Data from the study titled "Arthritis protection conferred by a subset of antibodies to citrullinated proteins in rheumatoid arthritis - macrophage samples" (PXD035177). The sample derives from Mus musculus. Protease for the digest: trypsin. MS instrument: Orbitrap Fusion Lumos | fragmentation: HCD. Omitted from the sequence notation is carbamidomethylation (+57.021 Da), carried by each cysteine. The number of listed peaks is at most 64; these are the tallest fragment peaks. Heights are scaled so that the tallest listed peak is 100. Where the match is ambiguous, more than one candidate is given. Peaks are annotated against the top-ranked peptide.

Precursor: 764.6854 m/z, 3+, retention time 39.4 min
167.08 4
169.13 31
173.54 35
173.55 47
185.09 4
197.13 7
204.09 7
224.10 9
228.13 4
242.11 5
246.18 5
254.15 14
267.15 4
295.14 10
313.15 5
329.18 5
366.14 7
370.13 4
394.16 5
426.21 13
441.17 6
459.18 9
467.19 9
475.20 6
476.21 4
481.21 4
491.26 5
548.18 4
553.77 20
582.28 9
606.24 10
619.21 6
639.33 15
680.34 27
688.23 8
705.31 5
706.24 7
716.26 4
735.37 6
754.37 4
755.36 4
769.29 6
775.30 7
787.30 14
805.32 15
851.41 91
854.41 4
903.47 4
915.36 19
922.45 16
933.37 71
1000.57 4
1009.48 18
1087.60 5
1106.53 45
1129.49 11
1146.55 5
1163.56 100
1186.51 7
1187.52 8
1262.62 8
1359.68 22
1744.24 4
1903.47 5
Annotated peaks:
| m/z | ion |
|---|---|
| 246.18 | y2 |
| 639.33 | y5 |
| 851.41 | y7 |
| 426.21 | y7^2 |
| 922.45 | y8 |
| 1009.48 | y9 |
| 1106.53 | y10 |
| 553.77 | y10^2 |
| 1163.56 | y11 |
| 582.28 | y11^2 |
| 1262.62 | y12 |
| 1359.68 | y13 |
| 680.34 | y13^2 |
| 459.18 | b6 |
| 619.21 | b7 |
| 706.24 | b8 |
| 805.32 | b9 |
| 933.37 | b10 |
| 1129.49 | b12 |
| 1186.51 | b13 |
| 735.37 | y14-H2O^2 |
| 441.17 | b6-H2O |
| 688.23 | b8-H2O |
| 787.30 | b9-H2O |
| 915.36 | b10-H2O |
| 167.08 | int(PS-H2O) |
| 169.13 | int(PV-CO) |
| 185.09 | int(PS) |
| 197.13 | int(PV) |
| 224.10 | int(GPS-H2O) |
| 228.13 | int(VQ) |
| 242.11 | int(GPS) |
| 254.15 | int(PVG) |
| 313.15 | int(GPSA) |
| 475.20 | int(CSVQ) |
| 606.24 | int(PDTYE) |
| 705.31 | int(PDTYEV) |
| 1187.52 | b13 13C |
Rank 1: ASGGGECSVQPVGPSAPDTYEVK (0.99)
Modified residues: only the fixed ones; Formula: C96H150N26O37S; Monoisotopic mass: 2291.0376 Da; Neutral mass: 2291.034 Da; Residues whose order the peaks leave open: A1-E6, P17-D18, T19-E21, V22-K23